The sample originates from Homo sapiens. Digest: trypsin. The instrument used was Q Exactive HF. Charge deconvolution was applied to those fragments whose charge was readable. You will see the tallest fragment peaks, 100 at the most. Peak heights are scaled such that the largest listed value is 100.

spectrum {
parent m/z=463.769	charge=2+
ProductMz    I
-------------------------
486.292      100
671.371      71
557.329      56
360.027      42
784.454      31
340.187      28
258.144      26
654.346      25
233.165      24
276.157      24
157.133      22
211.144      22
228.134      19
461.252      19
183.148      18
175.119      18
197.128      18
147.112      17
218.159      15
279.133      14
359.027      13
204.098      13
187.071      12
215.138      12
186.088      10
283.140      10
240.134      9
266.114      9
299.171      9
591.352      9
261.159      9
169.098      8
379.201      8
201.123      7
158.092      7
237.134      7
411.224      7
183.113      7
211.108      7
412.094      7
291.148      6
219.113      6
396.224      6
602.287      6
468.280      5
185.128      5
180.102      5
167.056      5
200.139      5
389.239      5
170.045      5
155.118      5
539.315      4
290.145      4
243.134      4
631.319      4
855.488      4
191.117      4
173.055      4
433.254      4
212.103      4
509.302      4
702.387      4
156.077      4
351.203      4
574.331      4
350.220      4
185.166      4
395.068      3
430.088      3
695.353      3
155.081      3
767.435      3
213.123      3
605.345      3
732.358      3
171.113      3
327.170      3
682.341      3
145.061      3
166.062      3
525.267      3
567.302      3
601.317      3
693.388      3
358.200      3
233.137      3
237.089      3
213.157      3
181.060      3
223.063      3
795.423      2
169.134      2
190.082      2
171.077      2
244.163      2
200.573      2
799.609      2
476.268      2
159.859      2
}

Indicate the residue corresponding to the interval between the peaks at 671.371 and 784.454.
The residue mass of leucine or isoleucine (L/I) is 113.084, which matches the gap of 113.083.

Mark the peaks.
486.29: y4, 671.37: y6, 557.33: y5, 784.45: y7, 340.19: PIE internal, 258.14: y2-H2O, 654.35: y6-NH3, 276.16: y2, 147.11: y1, 283.14: NAP internal, 299.17: ALN internal, 411.22: APIE internal, 396.22: LNAP internal, 468.28: y4-H2O, 389.24: y3, 539.32: y5-H2O, 855.49: y8, 767.44: y7-NH3

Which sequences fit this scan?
{"AALNAPIEK": 0.99}

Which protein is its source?
Methylcrotonoyl-CoA carboxylase beta chain, mitochondrial (MCCC2, Q9HCC0), residues 547 to 555.

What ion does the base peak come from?
mz=486.292; ion=y4; description=the last 4 residues (PIEK), charge 1+